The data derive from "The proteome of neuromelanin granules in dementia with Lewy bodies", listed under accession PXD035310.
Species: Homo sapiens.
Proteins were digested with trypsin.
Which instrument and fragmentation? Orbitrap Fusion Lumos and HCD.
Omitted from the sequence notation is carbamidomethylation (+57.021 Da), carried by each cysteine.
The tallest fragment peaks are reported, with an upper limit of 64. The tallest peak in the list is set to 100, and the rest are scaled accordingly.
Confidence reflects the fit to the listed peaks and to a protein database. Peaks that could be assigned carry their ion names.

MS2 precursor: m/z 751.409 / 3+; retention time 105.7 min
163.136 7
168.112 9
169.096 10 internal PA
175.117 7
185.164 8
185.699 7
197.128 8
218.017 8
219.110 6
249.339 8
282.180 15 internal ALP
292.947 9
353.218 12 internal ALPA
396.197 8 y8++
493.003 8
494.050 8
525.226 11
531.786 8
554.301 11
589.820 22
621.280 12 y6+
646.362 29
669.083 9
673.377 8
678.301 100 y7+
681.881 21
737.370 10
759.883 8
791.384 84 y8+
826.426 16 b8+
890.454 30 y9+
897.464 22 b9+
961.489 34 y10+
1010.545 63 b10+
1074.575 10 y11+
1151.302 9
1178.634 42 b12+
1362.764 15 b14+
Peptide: ALGVEQDLALPAIAVIGDQSSGK
Confidence: probable, 90%
Modifications: none | Molecular formula: C98H166N26O34 | Matched intensity: 66% | Bonds covered: 9 of 22 | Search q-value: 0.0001 | Stretches of unproven order: A1-L8, P11-A12, D18-K23